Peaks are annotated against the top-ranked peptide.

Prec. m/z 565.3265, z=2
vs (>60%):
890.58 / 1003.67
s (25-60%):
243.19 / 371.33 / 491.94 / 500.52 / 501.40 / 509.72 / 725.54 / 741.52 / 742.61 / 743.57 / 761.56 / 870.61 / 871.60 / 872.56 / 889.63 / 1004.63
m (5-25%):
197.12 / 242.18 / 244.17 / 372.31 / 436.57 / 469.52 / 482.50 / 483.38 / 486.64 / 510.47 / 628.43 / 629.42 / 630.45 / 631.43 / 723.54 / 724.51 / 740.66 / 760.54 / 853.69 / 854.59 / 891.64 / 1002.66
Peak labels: y5 = 631.43, b5 = 628.43, b6 = 741.52, b7 = 854.59, b6-H2O = 723.54, b6-NH3 = 724.51
Proposed sequence: EQIKELIEK
ID confidence: moderate
Other contenders: EKLQLEELK - very weak
Different peptides fit this precursor.
Neutral mass: 1128.638 Da

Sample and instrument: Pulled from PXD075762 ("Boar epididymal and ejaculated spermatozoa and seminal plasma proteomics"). Species: Sus scrofa domesticus. The study characterises the proteomes of boar epididymal spermatozoa, ejaculated spermatozoa and seminal plasma to identify seminal plasma proteins bound to ejaculated sperm. Pooled samples from several boars were separated by SDS-PAGE into 20 gel bands each, and each band was analysed by nanoLC-MS/MS, in technical triplicate for the sperm samples. Sample details: strain: Pietrain; material: epididymal spermatozoa; health: mature fertile; fraction: gel band 18; extract: SDS extraction, SDS-PAGE in-gel tryptic digest. The proteins had been digested by trypsin. Instrument and fragmentation method: LTQ Orbitrap Velos, CID. The fragment scans are low resolution (about ±0.5 m/z).